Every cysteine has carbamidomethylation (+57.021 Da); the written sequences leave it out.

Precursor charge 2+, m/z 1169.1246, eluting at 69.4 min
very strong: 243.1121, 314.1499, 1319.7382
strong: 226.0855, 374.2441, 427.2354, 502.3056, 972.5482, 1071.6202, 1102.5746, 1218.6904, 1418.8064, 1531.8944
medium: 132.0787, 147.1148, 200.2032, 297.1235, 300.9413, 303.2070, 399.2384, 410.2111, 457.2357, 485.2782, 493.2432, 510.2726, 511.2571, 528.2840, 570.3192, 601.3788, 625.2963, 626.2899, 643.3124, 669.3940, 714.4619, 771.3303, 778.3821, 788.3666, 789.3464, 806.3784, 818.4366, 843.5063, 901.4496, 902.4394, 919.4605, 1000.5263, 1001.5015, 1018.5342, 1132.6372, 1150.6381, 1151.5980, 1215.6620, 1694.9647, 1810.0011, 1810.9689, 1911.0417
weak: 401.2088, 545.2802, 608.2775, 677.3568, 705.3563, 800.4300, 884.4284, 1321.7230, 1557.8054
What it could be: {"NQALTDYLVTFVEELVQAGVK": "90%"}
Chemical formula: C106H169N25O34
Monoisotopic mass: 2336.2264 Da
Precursor error: +3.5 ppm
Share of listed intensity explained: 83%
Bonds covered: 18 of 20
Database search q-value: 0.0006
From protein: 2-succinyl-5-enolpyruvyl-6-hydroxy-3-cyclohexene-1-carboxylate synthase (menD, A0AAW9JUB2)
Protein's organism: Carnobacterium maltaromaticum
Observed mass: 2336.235 Da
Stretches of unproven order: N1-Q2, G19-V20
Peak identities: {"b3": 314.1499, "b2": 243.1121, "y12": 1319.7382, "y13": 1418.8064, "y11": 1218.6904, "y10": 1071.6202, "y14": 1531.8944, "b4": 427.2354, "y9": 972.5482, "y5": 502.3056, "b2-NH3": 226.0855, "y4": 374.2441, "y6": 601.3788, "b8": 919.4605, "b7": 806.3784, "y15": 1694.9647, "y17": 1911.0417, "b3-NH3": 297.1235, "y8": 843.5063, "y16": 1810.0011, "b6": 643.3124, "y3": 303.2070, "b8-NH3": 902.4394, "y7": 714.4619, "b7-NH3": 789.3464, "b9": 1018.5342, "b5": 528.2840, "b7-H2O": 788.3666, "b8-H2O": 901.4496, "b9-NH3": 1001.5015, "b4-NH3": 410.2111, "y5-NH3": 485.2782, "b6-NH3": 626.2899, "b6-H2O": 625.2963, "b5-NH3": 511.2571, "a4": 399.2384, "y1": 147.1148, "b9-H2O": 1000.5263, "b5-H2O": 510.2726, "a7": 778.3821, "int(ALTD)": 401.2088}

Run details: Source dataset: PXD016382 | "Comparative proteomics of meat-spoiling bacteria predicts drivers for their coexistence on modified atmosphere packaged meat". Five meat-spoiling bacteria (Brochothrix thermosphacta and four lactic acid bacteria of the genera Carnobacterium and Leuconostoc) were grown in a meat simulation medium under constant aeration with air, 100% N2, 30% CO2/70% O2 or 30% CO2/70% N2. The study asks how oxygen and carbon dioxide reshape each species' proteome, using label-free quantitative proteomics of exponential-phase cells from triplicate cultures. Sample conditions: material: bacterial cells; medium: meat simulation medium; time: exponential growth phase. Protein digestion was performed with trypsin. MS/MS on Q Exactive HF-X, fragmentation by HCD.